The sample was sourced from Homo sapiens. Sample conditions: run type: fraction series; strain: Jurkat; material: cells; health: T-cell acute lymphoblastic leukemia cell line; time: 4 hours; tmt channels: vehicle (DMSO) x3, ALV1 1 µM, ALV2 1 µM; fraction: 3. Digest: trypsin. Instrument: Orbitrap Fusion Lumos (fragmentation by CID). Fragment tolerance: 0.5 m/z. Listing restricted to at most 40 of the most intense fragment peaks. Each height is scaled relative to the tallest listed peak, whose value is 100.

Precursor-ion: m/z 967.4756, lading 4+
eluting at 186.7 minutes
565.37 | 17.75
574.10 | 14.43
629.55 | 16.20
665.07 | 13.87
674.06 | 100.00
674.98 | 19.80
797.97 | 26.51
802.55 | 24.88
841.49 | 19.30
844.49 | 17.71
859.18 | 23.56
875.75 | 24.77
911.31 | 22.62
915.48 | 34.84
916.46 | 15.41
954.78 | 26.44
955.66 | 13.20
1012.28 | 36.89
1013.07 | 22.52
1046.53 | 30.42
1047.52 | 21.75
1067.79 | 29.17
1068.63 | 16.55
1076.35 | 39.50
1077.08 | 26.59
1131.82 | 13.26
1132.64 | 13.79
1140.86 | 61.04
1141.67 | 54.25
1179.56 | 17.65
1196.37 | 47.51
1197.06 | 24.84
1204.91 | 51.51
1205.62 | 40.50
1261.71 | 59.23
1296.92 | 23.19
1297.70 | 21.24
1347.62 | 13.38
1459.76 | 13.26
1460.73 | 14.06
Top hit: [TMT6plex]-QEELDAMTQALQEQDSAFGAVHAQMHAAVGQLGR (90%)
PTMs: a TMT 6/10/11-plex tag on the N-terminus; Monoisotopic mass: 3865.8679 Da; Bonds covered: 14 of 33; Protein match: Protein PML (PML, P29590); Position in protein: 237-270; Taxon: Homo sapiens
Labelled peaks: 629.55 -> y6, 674.06 -> b10^2+, 844.49 -> b5, 875.75 -> y17^2+, 911.31 -> y18^2+, 915.48 -> b6, 916.46 -> b6 isotope, 954.78 -> y19^2+, 1012.28 -> y20^2+, 1046.53 -> b7, 1047.52 -> b7 isotope, 1076.35 -> y21^2+, 1140.86 -> y22^2+, 1197.06 -> b20^2+, 1204.91 -> y23^2+, 1296.92 -> y25^2+, 1459.76 -> b11, 1460.73 -> b11 isotope